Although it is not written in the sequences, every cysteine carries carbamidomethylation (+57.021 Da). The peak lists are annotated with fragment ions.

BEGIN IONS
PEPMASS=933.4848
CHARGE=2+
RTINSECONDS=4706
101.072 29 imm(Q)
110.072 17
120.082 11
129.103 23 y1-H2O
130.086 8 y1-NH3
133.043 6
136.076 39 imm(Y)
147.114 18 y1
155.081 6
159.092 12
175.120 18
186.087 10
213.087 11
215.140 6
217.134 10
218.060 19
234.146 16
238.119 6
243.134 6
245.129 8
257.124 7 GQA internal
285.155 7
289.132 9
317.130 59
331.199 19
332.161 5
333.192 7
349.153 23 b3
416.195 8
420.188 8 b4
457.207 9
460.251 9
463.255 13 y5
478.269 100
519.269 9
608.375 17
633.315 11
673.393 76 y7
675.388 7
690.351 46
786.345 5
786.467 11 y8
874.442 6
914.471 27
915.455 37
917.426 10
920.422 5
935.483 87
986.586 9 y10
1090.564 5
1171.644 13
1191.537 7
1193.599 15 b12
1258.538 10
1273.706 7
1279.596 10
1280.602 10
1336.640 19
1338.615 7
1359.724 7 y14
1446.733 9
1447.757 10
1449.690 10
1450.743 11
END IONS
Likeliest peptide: YGQASSTGQSLLPLGSTAK
Conf.: high
Lower-ranked matches: nothing close
Elemental formula: C80H132N22O29 | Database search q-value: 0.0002 | Source protein: D-lactate dehydrogenase (cytochrome) (DLD2, Q5ADT6) | Organism: Candida albicans | Precursor neutral mass: 1864.955 Da | Order not shown by the fragments: Y1-Q3, S6-Q9, S10-L11, P13-L14, G15-A18

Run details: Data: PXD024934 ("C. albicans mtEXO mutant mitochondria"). Sample from Candida albicans. Experimental condition: material: isolated mitochondria; extract: FASP trypsin digest. Proteins were cut into peptides with trypsin. Spectra from LTQ Orbitrap Elite, fragmentation method HCD.